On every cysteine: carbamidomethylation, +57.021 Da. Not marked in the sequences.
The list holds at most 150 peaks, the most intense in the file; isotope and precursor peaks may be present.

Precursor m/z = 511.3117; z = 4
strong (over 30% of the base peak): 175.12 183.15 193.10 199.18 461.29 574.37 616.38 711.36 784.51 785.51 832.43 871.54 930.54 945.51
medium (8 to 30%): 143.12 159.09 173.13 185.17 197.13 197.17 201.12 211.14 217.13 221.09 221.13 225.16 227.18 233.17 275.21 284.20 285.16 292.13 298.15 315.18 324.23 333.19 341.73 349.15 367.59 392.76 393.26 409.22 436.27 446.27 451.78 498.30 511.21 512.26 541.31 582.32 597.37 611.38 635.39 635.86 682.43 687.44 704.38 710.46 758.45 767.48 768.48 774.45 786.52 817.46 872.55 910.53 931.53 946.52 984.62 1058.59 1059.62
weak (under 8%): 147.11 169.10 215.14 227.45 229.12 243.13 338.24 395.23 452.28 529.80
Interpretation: ILDRLVGYQISPLLWKK
Reliability: 99%
Other contenders: nothing close
Error: +4.3 ppm
Share of listed intensity explained: 42%
Protein match: DNA topoisomerase 1 (topA, Q1D812)
Precursor neutral mass: 2041.218 Da
Stretches of unproven order: D3-R4, P12-L13
Peak identities: 147.11 = y1 | 275.21 = y2 | 461.29 = y3 | 574.37 = y4 | 784.51 = y6 | 392.76 = y6^2+ | 871.54 = y7 | 436.27 = y7^2+ | 984.62 = y8 | 227.18 = b2 | 498.30 = b4 | 611.38 = b5 | 710.46 = b6 | 767.48 = b7 | 930.54 = b8 | 1058.59 = b9 | 529.80 = b9^2+ | 199.18 = a2 | 324.23 = internal PLL | 349.15 = internal GYQ | 159.09 = Imm-W | 393.26 = y6^2+ M+1 | 768.48 = b7 M+1 | 785.51 = y6 M+1 | 786.52 = y6 M+2 | 872.55 = y7 M+1

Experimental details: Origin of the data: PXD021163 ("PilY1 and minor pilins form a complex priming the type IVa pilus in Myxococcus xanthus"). Species of origin: Myxococcus xanthus DK 1622. Sample conditions: strain: DK1622 derivative. Protease: trypsin. Acquisition was done on Q Exactive.